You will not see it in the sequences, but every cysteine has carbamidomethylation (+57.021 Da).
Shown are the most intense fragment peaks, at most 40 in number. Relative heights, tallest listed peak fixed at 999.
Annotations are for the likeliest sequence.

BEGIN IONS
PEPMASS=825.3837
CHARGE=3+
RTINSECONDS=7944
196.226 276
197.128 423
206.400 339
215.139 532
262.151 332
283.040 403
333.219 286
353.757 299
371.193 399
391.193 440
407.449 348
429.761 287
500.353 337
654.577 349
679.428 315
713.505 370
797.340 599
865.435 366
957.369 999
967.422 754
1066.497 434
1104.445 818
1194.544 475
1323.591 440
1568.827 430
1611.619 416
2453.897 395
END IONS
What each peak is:
| m/z | ion |
|---|---|
| 262.15 | y2 |
| 391.19 | y3 |
| 797.34 | y6 |
| 957.37 | y7 |
| 1104.45 | y8 |
| 967.42 | y16²⁺ |
| 865.44 | b8-NH3 |
| 371.19 | internal EIQ |
Likeliest peptide: QLGEIQNVGAVNFFCNYEESR
ID confidence: 90%
Formula: C107H160N30O36S
Monoisotopic mass: 2473.1332 Da
Error: -1.6 ppm
Bond coverage: 6 of 20
Observed mass: 2473.129 Da
Residues whose order the peaks leave open: Q1-I5, Q6-F13, N16-E18, S20-R21

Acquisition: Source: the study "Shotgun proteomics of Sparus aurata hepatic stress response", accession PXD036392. The sample originates from Sparus aurata. Experimental condition: material: liver; trial: net handling; time: 45 days. Digested with trypsin. Data were collected on Q Exactive.